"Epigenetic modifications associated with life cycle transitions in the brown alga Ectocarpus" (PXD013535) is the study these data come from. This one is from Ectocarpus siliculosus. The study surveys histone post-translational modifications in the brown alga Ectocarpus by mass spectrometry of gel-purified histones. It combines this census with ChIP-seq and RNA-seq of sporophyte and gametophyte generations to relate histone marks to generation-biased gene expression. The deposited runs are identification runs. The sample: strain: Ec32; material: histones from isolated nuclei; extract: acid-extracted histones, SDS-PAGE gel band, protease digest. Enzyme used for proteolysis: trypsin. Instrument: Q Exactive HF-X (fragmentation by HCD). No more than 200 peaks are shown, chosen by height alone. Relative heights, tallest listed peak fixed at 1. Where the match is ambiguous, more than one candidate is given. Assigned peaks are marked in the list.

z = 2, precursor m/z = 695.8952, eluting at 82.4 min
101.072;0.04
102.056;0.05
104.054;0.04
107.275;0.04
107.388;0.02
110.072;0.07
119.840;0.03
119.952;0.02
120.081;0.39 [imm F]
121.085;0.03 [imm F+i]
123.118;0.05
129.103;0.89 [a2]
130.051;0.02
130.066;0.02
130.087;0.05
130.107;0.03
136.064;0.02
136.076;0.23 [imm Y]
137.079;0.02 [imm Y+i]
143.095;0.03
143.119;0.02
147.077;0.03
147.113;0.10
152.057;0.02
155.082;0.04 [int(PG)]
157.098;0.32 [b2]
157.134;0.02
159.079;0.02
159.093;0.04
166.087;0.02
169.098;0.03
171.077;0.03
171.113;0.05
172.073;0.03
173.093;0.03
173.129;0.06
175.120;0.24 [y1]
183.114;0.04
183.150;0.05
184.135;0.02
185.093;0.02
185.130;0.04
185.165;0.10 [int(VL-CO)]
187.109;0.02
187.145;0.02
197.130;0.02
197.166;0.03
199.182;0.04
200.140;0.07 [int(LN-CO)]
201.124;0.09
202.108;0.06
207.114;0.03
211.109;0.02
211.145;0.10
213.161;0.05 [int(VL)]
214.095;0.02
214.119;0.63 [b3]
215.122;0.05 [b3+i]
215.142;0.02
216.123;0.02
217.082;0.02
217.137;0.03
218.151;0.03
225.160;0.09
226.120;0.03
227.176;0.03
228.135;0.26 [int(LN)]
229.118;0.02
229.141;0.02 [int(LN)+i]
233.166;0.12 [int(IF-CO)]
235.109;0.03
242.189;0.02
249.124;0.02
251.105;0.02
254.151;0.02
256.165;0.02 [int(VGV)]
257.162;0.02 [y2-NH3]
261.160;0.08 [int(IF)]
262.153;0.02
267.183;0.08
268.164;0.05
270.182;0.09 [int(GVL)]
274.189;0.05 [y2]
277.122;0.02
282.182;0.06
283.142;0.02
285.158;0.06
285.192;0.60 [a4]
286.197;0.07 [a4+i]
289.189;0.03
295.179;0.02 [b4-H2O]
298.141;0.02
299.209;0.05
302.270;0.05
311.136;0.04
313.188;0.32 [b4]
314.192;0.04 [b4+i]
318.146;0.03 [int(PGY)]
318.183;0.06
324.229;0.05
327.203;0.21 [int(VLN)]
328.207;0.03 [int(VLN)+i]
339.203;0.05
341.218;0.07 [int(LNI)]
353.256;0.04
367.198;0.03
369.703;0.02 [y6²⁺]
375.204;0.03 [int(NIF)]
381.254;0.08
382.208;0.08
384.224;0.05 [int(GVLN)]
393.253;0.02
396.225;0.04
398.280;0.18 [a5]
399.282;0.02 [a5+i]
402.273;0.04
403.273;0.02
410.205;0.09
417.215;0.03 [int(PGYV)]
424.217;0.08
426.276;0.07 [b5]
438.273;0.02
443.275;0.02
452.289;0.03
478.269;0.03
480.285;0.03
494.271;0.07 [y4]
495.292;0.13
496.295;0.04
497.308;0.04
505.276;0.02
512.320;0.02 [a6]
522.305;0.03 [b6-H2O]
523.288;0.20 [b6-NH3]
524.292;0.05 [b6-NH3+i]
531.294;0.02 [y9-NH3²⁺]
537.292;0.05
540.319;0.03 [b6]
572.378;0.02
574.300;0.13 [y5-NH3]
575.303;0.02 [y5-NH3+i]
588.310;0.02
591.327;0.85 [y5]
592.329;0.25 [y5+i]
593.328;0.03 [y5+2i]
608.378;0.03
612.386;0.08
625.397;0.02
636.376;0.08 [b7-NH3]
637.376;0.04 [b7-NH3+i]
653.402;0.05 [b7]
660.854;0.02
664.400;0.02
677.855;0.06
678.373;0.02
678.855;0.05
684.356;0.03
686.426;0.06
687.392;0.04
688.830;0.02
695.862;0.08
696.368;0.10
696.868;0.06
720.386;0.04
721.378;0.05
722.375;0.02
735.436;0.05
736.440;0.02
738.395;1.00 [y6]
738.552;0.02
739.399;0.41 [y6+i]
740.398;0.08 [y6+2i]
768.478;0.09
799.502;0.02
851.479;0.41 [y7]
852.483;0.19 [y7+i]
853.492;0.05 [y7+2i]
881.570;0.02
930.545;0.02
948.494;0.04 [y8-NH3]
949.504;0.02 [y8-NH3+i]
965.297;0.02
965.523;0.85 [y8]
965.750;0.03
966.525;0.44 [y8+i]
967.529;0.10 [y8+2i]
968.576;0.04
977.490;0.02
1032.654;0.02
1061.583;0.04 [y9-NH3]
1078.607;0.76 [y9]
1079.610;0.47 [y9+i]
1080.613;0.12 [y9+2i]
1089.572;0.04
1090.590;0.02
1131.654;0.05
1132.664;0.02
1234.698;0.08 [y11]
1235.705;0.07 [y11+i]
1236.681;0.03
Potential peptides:
1. GVGVLNIFPGYVR - almost certain, 99%
PTMs: none
Formula: C66H103N17O16
Theoretical neutral mass: 1389.7769 Da
Cleavages seen: 10 of 12
Protein match: Uncharacterized protein (Esi_0182_0044, D8LGZ6)
Position in protein: 273-285
Organism: Ectocarpus siliculosus
Precursor neutral mass: 1389.776 Da